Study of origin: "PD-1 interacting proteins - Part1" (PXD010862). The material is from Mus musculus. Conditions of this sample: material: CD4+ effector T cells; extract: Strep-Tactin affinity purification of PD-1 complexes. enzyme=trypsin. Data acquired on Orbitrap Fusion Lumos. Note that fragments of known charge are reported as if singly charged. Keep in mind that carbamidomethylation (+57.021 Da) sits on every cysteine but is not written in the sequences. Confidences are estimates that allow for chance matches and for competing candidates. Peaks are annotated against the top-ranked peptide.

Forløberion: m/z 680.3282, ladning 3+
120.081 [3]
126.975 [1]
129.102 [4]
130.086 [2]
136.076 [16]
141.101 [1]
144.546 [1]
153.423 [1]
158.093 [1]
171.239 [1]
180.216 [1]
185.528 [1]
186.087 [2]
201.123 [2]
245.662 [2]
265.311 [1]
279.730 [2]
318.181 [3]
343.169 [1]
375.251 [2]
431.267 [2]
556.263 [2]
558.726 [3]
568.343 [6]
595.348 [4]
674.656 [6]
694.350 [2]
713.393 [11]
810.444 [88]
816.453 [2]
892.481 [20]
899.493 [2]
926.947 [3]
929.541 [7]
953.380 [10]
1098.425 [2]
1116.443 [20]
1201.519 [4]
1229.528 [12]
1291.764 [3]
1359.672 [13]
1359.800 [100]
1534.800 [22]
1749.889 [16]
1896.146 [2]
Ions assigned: -
Match: no confident match